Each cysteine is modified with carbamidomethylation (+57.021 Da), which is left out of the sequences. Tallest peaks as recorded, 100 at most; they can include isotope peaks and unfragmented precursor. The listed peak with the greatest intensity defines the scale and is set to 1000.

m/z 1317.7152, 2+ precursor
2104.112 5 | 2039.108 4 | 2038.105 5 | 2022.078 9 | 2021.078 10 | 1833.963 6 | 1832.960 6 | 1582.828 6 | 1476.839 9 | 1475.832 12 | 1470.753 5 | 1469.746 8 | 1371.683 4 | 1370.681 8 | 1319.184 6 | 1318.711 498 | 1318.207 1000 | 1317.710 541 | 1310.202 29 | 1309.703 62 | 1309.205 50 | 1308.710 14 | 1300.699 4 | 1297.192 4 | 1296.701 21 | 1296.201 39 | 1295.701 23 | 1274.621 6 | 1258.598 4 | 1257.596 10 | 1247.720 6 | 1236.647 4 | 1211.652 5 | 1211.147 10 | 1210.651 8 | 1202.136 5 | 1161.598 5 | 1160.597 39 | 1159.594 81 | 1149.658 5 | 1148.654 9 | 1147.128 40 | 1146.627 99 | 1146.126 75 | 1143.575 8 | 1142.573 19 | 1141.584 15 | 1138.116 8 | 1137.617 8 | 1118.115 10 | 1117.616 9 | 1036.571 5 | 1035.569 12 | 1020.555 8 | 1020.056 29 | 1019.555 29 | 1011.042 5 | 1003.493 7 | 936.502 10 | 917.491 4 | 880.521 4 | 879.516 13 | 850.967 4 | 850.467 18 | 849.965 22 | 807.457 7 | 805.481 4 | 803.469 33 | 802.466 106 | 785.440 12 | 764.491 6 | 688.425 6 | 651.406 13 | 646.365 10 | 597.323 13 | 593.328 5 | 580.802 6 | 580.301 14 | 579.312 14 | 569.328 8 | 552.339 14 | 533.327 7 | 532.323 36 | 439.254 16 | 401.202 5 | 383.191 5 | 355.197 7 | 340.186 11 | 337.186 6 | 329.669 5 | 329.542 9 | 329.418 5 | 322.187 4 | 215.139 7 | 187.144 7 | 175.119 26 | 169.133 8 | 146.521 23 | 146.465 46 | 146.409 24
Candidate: TLEGPVPLEVIVIDQNDNRPIFR
Reliability: high
Molecular formula: C118H192N32O36; Calculated mass: 2633.4177 Da; Precursor error: -0.7 ppm; Intensity explained: 91%; Cleavages seen: 17 of 22; Source protein: Cadherin-13 (CDH13, P55290); Residues: 224-246; Taxon: Homo sapiens
Explained peaks: 175.119 y1 | 322.187 y2 | 532.323 y4 | 688.425 y5 | 802.466 y6 | 917.491 y7 | 1159.594 y9 | 1274.621 y10 | 849.965 y14(2+) | 2038.105 y17 | 1019.555 y17(2+) | 1117.616 y19(2+) | 1146.126 y20(2+) | 1210.651 y21(2+) | 215.139 b2 | 401.202 b4 | 597.323 b6 | 807.457 b8 | 936.502 b9 | 1035.569 b10 | 1148.654 b11 | 1247.720 b12 | 1475.832 b14 | 1832.960 b17 | 785.440 y6-NH3 | 1141.584 y9-H2O | 1142.573 y9-NH3 | 1257.596 y10-NH3 | 1370.681 y11-NH3 | 1469.746 y12-NH3 | 1582.828 y13-NH3 | 2021.078 y17-NH3 | 1011.042 y17-NH3(2+) | 1137.617 y20-NH3(2+) | 1202.136 y21-NH3(2+) | 383.191 b4-H2O | 579.312 b6-H2O | 187.144 a2 | 569.328 a6 | 1308.710 prec-H2O(2+) | 1309.205 prec-NH3(2+) | 1317.710 prec(2+) | 340.186 internal-PLE | 439.254 internal-VPLE | 552.339 internal-PLEVI | 651.406 internal-PLEVIV | 533.327 y4 M+1 | 803.469 y6 M+1 | 850.467 y14(2+) M+1 | 850.967 y14(2+) M+2 | 1020.056 y17(2+) M+1 | 1020.555 y17(2+) M+2 | 1036.571 b10 M+1 | 1118.115 y19(2+) M+1 | 1138.116 y20-NH3(2+) M+1 | 1143.575 y9-NH3 M+1 | 1146.627 y20(2+) M+1 | 1147.128 y20(2+) M+2 | 1149.658 b11 M+1 | 1160.597 y9 M+1 | 1161.598 y9 M+2 | 1211.147 y21(2+) M+1 | 1211.652 y21(2+) M+2 | 1258.598 y10-NH3 M+1 | 1309.703 prec-NH3(2+) M+1 | 1310.202 prec-NH3(2+) M+2 | 1318.207 prec(2+) M+1 | 1318.711 prec(2+) M+2 | 1371.683 y11-NH3 M+1 | 1470.753 y12-NH3 M+1 | 1476.839 b14 M+1 | 1833.963 b17 M+1 | 2022.078 y17-NH3 M+1 | 2039.108 y17 M+1

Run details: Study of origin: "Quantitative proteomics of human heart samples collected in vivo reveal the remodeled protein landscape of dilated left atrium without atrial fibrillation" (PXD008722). The biological material was derived from Homo sapiens. Sample details: material: right atrium biopsy; clinical group: mitral valve regurgitation; fraction: 12. Cleaved with trypsin. Mass spectrometer Q Exactive, fragmentation HCD.